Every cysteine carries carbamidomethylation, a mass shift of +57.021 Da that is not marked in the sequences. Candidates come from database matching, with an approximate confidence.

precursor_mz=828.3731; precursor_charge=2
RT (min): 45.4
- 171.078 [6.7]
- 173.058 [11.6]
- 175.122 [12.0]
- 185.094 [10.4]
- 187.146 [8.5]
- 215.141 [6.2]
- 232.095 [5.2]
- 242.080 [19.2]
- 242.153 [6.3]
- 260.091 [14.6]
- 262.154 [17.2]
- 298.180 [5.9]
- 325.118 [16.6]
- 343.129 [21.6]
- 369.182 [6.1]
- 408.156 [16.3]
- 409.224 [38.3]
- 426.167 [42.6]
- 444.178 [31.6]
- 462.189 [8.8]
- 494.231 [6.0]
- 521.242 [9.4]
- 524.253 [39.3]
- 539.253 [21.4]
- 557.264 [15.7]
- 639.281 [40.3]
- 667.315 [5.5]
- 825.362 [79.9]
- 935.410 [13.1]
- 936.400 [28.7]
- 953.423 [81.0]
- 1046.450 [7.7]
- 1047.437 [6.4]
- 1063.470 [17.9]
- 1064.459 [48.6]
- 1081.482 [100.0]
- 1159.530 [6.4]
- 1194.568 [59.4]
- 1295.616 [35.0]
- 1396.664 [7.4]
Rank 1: DGSTTLQQWDDFSR
Posterior probability: 0.99
Not ruled out: n/a
Modified residues: none
Molecular formula: C70H102N20O27
Precursor mass error: +5.6 ppm
Intensity explained: 82%
Order not shown by the fragments: D1-G2
Peaks accounted for:
- 173.058: b_2
- 175.122: y_1
- 187.146: int. TL-CO
- 215.141: int. TL
- 232.095: a_3
- 242.080: b_3-H2O
- 242.153: int. LQ
- 260.091: b_3
- 262.154: y_2
- 343.129: b_4-H2O
- 409.224: y_3
- 444.178: b_5-H2O
- 462.189: b_5
- 524.253: y_4
- 557.264: b_6-H2O
- 639.281: y_5
- 825.362: y_6
- 935.410: y_7-H2O
- 936.400: y_7-NH3
- 953.423: y_7
- 1063.470: y_8-H2O
- 1064.459: y_8-NH3
- 1081.482: y_8
- 1194.568: y_9
- 1295.616: y_10
- 1396.664: y_11

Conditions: Sample species: Homo sapiens. The technique used to fragment the peptides was HCD.